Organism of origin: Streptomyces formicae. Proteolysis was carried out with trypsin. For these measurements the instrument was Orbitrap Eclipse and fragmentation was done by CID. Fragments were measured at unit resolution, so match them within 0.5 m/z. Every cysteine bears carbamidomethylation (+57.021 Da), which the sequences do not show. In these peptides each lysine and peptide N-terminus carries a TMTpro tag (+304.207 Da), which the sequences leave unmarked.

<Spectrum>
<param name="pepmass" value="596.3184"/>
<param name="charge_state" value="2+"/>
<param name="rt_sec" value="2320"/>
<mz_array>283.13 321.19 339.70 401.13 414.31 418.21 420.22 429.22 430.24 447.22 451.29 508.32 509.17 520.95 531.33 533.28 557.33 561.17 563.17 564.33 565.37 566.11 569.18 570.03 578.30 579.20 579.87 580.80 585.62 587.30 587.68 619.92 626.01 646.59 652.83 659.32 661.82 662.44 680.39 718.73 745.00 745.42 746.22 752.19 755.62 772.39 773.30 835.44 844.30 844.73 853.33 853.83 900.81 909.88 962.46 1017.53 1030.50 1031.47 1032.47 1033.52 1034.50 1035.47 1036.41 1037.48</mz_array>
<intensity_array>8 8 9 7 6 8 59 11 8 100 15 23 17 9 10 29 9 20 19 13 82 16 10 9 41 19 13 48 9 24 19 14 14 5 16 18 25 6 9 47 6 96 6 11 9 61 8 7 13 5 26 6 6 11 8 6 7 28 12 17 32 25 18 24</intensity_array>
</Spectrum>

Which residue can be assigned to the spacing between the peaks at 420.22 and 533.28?
The spacing of 113.06 matches leucine or isoleucine (L/I), whose residue mass is 113.08.

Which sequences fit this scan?
1. DIPDQSGR 98%

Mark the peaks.
- y4, 447.22
- y6, 659.32
- y7, 772.39
- b1, 420.22
- b2, 533.28
- b4, 745.42
- b7, 1017.53
- y4-H2O, 429.22
- y6-H2O 2+, 321.19
- precursor-H2O 2+, 587.30
- b4 M+1, 746.22
- y7 M+1, 773.30

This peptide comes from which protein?
SDR family NAD(P)-dependent oxidoreductase (J4032_29495, A0ABY3WQW7), residues 15 to 22 (shared; other genes: 2).

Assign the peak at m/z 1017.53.
m/z 1017.53 corresponds to b7, i.e. the first 7 residues (DIPDQSG), charge 1+.